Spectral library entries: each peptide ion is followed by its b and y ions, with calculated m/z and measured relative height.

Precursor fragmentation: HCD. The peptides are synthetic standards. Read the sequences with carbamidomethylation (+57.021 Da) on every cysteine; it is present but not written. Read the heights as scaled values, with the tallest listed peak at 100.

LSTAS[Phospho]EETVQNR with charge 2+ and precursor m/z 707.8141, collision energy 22
• 417.220/100 y3
• 617.337/63 y5
• 607.756/55 y10^2
• 746.379/45 y6
• 1042.420/44 y8
• 289.162/37 y2
• 516.289/36 y4
• 651.272/31 y11^2
• 798.292/20 b7
• 875.422/18 y7
• 1113.457/18 y9
• 175.119/14 y1
• 373.208/14 b4
• 998.408/14 b9
• 201.123/13 b2
• 1126.466/13 b10
• 1214.505/11 y10
• 669.249/6 b6
• 1240.509/6 b11
• 302.171/4 b3

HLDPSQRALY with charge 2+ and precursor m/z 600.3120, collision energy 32
• 834.447/100 y7
• 251.150/35 b2
• 949.474/32 y8
• 366.177/17 b3
• 1062.558/12 y9
• 509.775/5 b9^2
• 417.727/3 y7^2
• 453.233/3 b8^2
• 737.394/3 y6
• 182.081/1 y1

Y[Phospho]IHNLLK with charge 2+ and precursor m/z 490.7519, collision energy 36
• 608.223/100 b4
• 721.307/63 b5
• 147.113/49 y1
• 494.180/37 b3
• 624.383/25 y5
• 312.695/18 y5^2
• 260.197/16 y2
• 487.324/15 y4
• 369.237/5 y6^2
• 373.281/5 y3
• 834.391/5 b6
• 737.467/2 y6
• 304.615/1 b4^2
• 357.121/1 b2

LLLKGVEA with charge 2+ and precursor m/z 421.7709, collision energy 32
• 616.366/100 y6
• 503.282/51 y5
• 227.175/49 b2
• 729.451/25 y7
• 624.444/17 b6
• 525.376/11 b5
• 219.098/9 y2
• 340.259/5 b3
• 375.187/4 y4
• 468.354/4 b4
• 753.487/4 b7
• 318.166/2 y3

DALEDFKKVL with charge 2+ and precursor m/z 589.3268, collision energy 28
• 496.295/100 y8^2
• 523.779/80 b9^2
• 187.071/71 b2
• 878.498/55 y7
• 300.155/51 b3
• 749.456/39 y6
• 531.813/38 y9^2
• 231.170/33 y2
• 947.483/31 b8
• 359.265/26 y3
• 634.429/20 y5
• 439.753/19 y7^2
• 429.198/16 b4
• 132.102/15 y1
• 991.582/15 y8
• 487.360/13 y4
• 544.225/11 b5
• 691.293/10 b6
• 474.245/7 b8^2
• 1046.552/7 b9
• 375.231/4 y6^2
• 819.388/3 b7

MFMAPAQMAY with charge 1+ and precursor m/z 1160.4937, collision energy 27
• 680.307/100 y6
• 777.342/24 b7
• 410.157/23 b3
• 751.344/20 y7
• 908.383/19 b8
• 279.116/18 b2
• 481.194/16 b4
• 512.217/8 y4
• 979.420/8 b9
• 649.284/7 b6
• 578.247/6 b5
• 253.118/3 y2
• 182.081/2 y1
• 384.159/2 y3
• 583.254/2 y5
• 882.385/2 y8

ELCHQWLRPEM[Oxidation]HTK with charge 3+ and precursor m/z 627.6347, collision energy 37
• 248.160/100 y2
• 147.113/73 y1
• 739.870/40 y11^2
• 243.134/30 b2
• 385.219/22 y3
• 675.325/22 b10^2
• 607.311/21 y9^2
• 671.340/20 y10^2
• 668.282/19 b5
• 540.224/18 b4
• 758.350/17 y6
• 819.885/16 y12^2
• 403.165/13 b3
• 562.277/12 b8^2
• 1213.615/11 y9
• 532.255/8 y4
• 748.842/6 b11^2
• 1349.642/6 b10
• 457.729/5 y7^2
• 914.451/5 y7

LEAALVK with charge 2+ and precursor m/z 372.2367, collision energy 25
• 430.302/100 y4
• 147.113/26 y1
• 243.134/10 b2
• 630.382/10 y6
• 215.655/3 y4^2
• 314.171/3 b3
• 501.340/3 y5

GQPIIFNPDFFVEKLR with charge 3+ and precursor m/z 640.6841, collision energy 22
• 867.983/100 y14^2
• 186.087/30 b2
• 762.914/25 y12^2
• 706.372/13 y11^2
• 819.456/7 y13^2
• 575.816/3 y9^2
• 632.838/3 y10^2
• 1150.625/3 y9
• 509.308/2 b5

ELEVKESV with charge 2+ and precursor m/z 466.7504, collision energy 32
• 462.256/100 y4
• 561.324/53 y5
• 118.086/38 y1
• 690.367/35 y6
• 243.134/24 b2
• 205.118/22 y2
• 334.161/5 y3
• 803.451/5 y7
• 372.177/4 b3
• 402.229/2 y7^2
• 599.340/2 b5
• 728.383/2 b6

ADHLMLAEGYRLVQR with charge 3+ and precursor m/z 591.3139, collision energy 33
• 668.364/100 y11^2
• 724.906/72 y12^2
• 324.130/31 b3
• 602.844/27 y10^2
• 446.262/15 y7^2
• 175.119/11 y1
• 546.301/11 y9^2
• 437.214/9 b4
• 793.435/7 y13^2
• 568.255/4 b5
• 510.783/3 y8^2
• 187.071/2 b2
• 402.246/2 y3
• 515.330/2 y4
• 681.339/2 b6
• 752.376/2 b7
• 850.949/1 y14^2